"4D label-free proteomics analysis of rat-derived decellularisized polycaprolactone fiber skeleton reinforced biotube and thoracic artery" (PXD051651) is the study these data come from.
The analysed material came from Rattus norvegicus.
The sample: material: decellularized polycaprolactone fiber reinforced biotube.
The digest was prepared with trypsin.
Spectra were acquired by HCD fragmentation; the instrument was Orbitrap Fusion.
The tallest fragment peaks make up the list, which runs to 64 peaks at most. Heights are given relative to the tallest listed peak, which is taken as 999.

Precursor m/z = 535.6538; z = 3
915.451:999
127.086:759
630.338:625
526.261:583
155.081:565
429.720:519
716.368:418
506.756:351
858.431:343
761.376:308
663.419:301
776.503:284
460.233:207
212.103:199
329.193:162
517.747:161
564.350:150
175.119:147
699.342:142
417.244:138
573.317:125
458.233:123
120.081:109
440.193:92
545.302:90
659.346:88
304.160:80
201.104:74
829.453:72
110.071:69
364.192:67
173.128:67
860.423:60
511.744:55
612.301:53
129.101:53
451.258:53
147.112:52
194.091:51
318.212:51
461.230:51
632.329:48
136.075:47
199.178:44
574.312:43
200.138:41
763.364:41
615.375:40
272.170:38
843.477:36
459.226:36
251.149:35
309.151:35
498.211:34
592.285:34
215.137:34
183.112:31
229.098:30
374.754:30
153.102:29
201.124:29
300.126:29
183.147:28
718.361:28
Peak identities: 175.119 = y1, 304.160 = y2, 417.244 = y3, 545.302 = y4, 659.346 = y5, 716.368 = y6, 829.453 = y7, 201.124 = b2, 564.350 = b5, 663.419 = b6, 776.503 = b7, 699.342 = y6-NH3, 183.112 = b2-H2O, 173.128 = a2, 110.071 = imm. H
Matches:
#1 SLLHLVLIGNQIER (99%)
Mods: none; Formula: C72H125N21O20; Error: -0.9 ppm; Explained intensity: 22%; Bond coverage: 10 of 13; Protein's organism: Rattus norvegicus